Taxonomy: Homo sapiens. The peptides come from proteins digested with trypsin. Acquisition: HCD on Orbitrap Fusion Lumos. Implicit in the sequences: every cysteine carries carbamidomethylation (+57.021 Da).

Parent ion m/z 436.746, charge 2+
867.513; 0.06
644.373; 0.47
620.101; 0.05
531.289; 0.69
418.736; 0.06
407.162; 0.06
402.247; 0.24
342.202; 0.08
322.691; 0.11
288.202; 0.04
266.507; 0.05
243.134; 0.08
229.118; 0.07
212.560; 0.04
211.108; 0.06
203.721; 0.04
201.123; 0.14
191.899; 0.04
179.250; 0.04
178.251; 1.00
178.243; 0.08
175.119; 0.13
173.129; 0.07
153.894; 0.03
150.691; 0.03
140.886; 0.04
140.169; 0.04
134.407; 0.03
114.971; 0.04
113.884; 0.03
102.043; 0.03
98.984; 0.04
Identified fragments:
- y(1), 175.12
- y(4), 402.25
- y(5), 531.29
- y(6), 644.37
- y(6)++, 322.69
- b(2), 229.12
- b(3), 342.20
- b(2)-H2O, 211.11
- a(2), 201.12
- int LE, 243.13
Assignment: LDLEGIGR
Confidence: possible, 40%
Runners-up: LDLAGRDL (unlikely, 5%)
Different peptides fit this precursor.